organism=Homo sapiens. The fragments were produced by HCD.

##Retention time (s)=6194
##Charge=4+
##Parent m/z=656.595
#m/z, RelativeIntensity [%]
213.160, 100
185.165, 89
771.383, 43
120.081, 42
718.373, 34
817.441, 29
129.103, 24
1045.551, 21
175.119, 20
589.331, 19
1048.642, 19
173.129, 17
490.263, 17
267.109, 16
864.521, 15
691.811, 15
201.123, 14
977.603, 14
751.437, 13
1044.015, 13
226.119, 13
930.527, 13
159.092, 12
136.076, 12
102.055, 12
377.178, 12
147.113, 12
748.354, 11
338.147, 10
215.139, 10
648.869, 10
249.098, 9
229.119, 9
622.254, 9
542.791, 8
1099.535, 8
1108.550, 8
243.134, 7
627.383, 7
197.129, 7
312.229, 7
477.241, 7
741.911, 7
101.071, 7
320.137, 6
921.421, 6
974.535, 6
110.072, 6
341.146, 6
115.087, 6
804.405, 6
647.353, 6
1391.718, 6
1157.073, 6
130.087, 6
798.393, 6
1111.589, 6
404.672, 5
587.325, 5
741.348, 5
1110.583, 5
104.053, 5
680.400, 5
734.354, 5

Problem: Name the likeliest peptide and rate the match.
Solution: LVVPQDGSHWLSMKDIVEVLSDR (prob. 99%)

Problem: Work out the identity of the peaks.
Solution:
imm. Q: 101.07
imm. E: 102.06
imm. M: 104.05
imm. H: 110.07
imm. W: 159.09
internal LS-CO: 173.13
y1: 175.12
a2: 185.17
internal VP: 197.13
internal LS: 201.12
b2: 213.16
internal PQ: 226.12
internal DI: 229.12
b3: 312.23
internal PQD: 341.15
y3: 377.18
y4: 490.26
y10^2: 587.33
y5: 589.33
internal PQDGSH: 622.25
y6: 718.37
y20^3: 771.38
y21^3: 804.41
y7: 817.44
y8: 930.53
y18^2: 1044.02
y9: 1045.55
y19-NH3^2: 1099.54
y12: 1391.72

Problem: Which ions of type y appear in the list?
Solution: y1, y3, y4, y5, y6, y7, y8, y9, y10, y12, y18, y20 and y21.